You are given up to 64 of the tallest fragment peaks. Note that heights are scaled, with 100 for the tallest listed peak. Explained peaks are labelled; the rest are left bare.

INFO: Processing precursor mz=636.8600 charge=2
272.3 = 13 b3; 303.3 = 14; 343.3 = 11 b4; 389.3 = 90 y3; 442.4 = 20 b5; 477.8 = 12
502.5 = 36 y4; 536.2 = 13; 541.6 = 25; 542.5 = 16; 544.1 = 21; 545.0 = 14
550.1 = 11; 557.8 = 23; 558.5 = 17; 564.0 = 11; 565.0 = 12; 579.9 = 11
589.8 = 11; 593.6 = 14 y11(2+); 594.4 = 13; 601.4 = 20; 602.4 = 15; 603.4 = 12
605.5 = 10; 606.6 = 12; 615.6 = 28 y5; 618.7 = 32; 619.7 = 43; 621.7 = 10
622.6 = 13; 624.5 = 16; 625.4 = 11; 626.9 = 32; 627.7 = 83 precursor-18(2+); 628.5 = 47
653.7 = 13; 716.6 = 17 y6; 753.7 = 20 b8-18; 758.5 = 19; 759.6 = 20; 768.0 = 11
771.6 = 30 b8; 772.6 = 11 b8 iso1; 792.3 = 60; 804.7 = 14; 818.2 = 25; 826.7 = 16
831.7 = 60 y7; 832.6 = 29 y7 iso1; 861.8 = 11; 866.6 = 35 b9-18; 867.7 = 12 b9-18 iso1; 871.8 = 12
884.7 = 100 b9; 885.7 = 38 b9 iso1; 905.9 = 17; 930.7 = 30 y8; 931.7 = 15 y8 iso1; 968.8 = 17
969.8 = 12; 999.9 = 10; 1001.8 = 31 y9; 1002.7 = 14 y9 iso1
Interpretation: SAIAVDTILNQK
How sure: confident
Close rivals: none in contention
Molecular formula: C55H97N15O19 | Intensity explained: 49% | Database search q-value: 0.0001 | Species: Selaginella moellendorffii | Order not fixed by the main ion series: A2-I3, N10-K12

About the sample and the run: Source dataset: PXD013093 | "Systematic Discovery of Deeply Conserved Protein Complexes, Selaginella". Taxon: Selaginella moellendorffii. Proteins were cut into peptides with trypsin. For these measurements the instrument was Orbitrap Fusion Lumos. Expect fragment mass errors of up to 0.5 m/z.